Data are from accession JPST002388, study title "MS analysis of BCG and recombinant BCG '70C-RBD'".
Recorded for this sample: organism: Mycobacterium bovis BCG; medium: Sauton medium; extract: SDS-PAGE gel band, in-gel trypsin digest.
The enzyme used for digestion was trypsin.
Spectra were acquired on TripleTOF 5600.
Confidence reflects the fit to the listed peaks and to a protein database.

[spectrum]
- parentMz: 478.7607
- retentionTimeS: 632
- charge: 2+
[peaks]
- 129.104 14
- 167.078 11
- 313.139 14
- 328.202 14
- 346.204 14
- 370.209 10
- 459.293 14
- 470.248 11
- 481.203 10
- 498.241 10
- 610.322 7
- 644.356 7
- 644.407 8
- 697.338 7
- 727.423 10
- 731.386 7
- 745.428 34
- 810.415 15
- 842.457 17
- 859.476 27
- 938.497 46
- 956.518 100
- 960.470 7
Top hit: PNTGQIQAK, probability 99%
Modified residues: none
Monoisotopic mass: 955.5087 Da
Matched intensity: 78%
Order not fixed by the main ion series: G4-Q5, Q7-A8
Fragment ions: [(956.518, "p"), (745.428, "y7"), (859.476, "y8"), (842.457, "y8-NH3"), (810.415, "b8"), (129.104, "y1-H2O"), (313.139, "b3"), (328.202, "y3-H2O"), (346.204, "y3"), (459.293, "y4"), (470.248, "p-NH3²⁺"), (727.423, "y7-H2O"), (370.209, "internal-QIQ"), (481.203, "b5-NH3"), (498.241, "b5"), (644.356, "y6")]